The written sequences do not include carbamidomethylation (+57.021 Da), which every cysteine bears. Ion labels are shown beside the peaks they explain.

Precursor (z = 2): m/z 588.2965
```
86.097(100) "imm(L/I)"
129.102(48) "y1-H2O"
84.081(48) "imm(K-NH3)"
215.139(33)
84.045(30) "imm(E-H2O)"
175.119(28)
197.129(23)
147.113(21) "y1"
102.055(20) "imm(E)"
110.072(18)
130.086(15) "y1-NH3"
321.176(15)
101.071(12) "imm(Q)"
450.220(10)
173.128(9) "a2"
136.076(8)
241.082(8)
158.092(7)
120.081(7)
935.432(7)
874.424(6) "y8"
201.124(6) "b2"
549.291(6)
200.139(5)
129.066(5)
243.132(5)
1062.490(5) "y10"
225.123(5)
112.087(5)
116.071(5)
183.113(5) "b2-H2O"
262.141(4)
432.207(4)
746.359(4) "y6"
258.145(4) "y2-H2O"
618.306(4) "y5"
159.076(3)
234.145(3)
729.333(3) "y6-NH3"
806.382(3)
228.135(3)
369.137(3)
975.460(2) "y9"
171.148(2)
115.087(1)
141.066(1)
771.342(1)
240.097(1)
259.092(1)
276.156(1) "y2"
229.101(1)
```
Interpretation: ISTGAQNDLEK
P(correct): 0.99
Calculated mass: 1174.5830 Da
Precursor mass error: -3.9 ppm
Share of listed intensity explained: 60%
Bond coverage: 7 of 10
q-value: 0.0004
Probable second peptide in the scan: ELEEQVESSK (2+), giving y2 234.15, b2 243.13, y3 321.18, y4 450.22, y7 806.38, y8 935.43

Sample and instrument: The sample material stems from Arabidopsis thaliana. Sample conditions: strain: Col-0; material: roots; treatment: naphthyl acetic acid; dose: 5 µM; time: 3 days after treatment (17 days growth); medium: 0.3x Murashige and Skoog, 1% sucrose, liquid; extract: anti-GFP co-immunoprecipitation of crosslinked microsomes. enzyme=trypsin. The mass spectrometer was Q Exactive.